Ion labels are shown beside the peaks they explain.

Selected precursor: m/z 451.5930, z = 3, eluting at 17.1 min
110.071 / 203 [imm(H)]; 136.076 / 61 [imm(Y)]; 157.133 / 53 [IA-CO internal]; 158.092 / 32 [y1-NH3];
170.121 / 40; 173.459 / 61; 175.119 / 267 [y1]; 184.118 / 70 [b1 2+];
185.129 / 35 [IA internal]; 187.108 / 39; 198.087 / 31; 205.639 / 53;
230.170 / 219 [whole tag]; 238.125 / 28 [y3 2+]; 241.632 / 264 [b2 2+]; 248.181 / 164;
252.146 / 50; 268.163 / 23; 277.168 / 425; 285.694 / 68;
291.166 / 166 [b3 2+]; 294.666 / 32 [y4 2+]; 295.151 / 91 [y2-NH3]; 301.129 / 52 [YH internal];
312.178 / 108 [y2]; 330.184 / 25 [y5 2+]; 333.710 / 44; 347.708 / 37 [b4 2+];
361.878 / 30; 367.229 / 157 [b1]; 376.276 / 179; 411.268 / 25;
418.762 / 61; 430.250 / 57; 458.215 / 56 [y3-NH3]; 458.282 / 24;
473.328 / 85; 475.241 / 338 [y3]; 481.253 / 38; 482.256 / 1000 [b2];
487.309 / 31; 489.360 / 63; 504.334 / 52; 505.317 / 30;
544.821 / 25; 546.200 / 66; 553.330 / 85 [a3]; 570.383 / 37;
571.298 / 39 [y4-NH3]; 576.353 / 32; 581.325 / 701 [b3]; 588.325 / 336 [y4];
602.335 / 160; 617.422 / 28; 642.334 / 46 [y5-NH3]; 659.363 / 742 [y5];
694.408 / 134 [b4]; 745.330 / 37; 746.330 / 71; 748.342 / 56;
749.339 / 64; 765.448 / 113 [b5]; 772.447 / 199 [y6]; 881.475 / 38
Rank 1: (tmt)-HDVIALYHR
Certainty: confident
PTMs: a TMT 6/10/11-plex tag on the N-terminus
Calculated monoisotopic mass: 1351.7564 Da
Error: +0.6 ppm
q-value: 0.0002
Protein match: Membrane metallo-endopeptidase-like 1 (MMEL1, Q495T6)

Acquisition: Species: Homo sapiens. Conditions of this sample: material: sperm from semen; clinical group: normal. Enzyme: trypsin. Data were collected with HCD fragmentation on Orbitrap Fusion.